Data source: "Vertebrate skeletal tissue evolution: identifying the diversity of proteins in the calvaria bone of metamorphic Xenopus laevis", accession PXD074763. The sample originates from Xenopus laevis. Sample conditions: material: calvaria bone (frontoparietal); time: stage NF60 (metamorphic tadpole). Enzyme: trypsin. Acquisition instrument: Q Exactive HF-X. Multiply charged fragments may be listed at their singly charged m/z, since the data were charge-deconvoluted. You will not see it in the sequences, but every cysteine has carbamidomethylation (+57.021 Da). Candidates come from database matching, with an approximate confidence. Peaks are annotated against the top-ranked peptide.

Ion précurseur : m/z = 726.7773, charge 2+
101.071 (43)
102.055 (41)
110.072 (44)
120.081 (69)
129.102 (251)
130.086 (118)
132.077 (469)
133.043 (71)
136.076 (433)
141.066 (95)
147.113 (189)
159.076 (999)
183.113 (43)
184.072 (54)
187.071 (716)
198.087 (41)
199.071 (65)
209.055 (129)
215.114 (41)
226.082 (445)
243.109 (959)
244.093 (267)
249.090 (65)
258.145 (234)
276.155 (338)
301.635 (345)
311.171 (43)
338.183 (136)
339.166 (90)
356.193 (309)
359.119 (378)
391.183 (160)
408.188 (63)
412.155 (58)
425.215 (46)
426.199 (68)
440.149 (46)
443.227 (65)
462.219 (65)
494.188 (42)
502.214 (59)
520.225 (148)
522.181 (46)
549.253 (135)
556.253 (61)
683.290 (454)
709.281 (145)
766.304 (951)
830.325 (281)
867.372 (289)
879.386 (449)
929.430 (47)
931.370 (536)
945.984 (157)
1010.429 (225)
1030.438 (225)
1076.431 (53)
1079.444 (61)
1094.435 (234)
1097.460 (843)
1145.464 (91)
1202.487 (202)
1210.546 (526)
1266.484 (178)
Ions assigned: 147.113 y1, 276.155 y2, 391.183 y3, 520.225 y4, 683.290 y5, 830.325 y6, 931.370 y7, 1094.435 y8, 1266.484 y10, 187.071 b2, 244.093 b3, 359.119 b4, 522.181 b5, 129.102 y1-H2O, 130.086 y1-NH3, 258.145 y2-H2O, 502.214 y4-H2O, 867.372 y7-CH4SO, 1030.438 y8-CH4SO, 1076.431 y8-H2O, 1145.464 y9-CH4SO, 1202.487 y10-CH4SO, 226.082 b3-H2O, 159.076 a2, 494.188 a5, 249.090 int TM[+15.9949], 412.155 int YTM[+15.9949], 440.149 int M[+15.9949]YE, 102.055 imm E, 136.076 imm Y
Leading candidate: DAGDYTM[+15.9949]YEDEK (high)
Modified residues: oxidation on M7 | Monoisotopic mass: 1451.5399 Da | Precursor mass error: +0.1 ppm | Explained intensity: 52% | Bonds covered: 10 of 11 | Specificity: one end was not made by the enzyme